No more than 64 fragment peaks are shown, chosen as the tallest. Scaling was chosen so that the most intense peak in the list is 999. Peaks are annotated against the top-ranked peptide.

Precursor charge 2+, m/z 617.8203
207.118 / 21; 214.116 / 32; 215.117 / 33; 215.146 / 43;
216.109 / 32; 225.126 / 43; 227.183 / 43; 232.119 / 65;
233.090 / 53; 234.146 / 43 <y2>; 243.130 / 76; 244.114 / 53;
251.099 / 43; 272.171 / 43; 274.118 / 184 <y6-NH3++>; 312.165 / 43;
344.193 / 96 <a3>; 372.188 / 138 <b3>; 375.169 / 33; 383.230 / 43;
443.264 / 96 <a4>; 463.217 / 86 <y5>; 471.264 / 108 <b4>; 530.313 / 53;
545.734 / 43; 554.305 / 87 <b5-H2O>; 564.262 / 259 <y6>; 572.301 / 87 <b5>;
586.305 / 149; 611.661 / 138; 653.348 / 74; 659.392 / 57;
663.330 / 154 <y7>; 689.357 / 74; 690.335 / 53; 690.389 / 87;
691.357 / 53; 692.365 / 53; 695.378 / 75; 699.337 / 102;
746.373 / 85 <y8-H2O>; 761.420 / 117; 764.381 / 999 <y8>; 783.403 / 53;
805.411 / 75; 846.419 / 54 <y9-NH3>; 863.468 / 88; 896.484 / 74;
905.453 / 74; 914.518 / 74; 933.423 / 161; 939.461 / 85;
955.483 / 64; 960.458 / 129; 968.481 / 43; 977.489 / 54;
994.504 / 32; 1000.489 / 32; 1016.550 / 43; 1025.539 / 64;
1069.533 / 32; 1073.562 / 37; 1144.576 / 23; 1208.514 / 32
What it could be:
  [Gln->pyro-Glu]-QFLVTVTGGDSK	99%
Molecular formula: C55H87N13O19 | Measured neutral mass: 1233.626 Da | Residues whose order the peaks leave open: Q1-L3, G8-D10, S11-K12

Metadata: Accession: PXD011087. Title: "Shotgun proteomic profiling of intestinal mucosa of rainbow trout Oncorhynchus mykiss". Biological source: Oncorhynchus mykiss. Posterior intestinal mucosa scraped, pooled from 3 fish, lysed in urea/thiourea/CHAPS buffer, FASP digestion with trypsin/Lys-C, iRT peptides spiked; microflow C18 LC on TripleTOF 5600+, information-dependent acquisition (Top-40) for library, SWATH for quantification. The protein sample was treated with trypsin for digestion. For these measurements the instrument was TripleTOF 5600.